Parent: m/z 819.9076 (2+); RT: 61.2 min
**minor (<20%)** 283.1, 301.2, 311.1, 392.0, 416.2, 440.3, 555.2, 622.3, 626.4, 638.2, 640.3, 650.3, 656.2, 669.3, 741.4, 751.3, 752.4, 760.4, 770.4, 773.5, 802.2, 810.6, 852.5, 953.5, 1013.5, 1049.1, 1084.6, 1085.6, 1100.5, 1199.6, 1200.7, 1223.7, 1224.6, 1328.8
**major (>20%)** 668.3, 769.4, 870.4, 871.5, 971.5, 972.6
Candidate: YFEDITPFPLN(+0.98)GPK (0.95)
Modifications: deamidation on N11
Monoisotopic mass: 1637.7977 Da
Mass error: +1.8 ppm
Matched intensity: 89%
Cleavages seen: 9 of 13
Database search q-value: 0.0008
Taxon: Trypanosoma brucei
Fragment assignments:
a2: 283.1
y3: 301.2
b2: 311.1
y4: 416.2
b3: 440.3
b4: 555.2
y6: 626.4
a5: 640.3
b5-H2O: 650.3
b5: 668.3
b5 13C: 669.3
a6: 741.4
b6-H2O: 751.3
b6: 769.4
b6 13C: 770.4
y7: 773.5
y8-H2O: 852.5
y8: 870.4
y8 13C: 871.5
y9-H2O: 953.5
y9: 971.5
y9 13C: 972.6
b8: 1013.5
y10: 1084.6
y10 13C: 1085.6
y11: 1199.6
y11 13C: 1200.7
b10: 1223.7
b10 13C: 1224.6
y12: 1328.8

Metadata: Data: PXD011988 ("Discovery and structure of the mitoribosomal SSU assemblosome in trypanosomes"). This one is from Trypanosoma brucei brucei TREU927. Sample details: strain: TREU927; material: affinity-purified mitoribosomal small subunit assembly intermediate. Protease used: trypsin. Run on LTQ Orbitrap Elite. Fragments were measured at unit resolution, so match them within 0.5 m/z.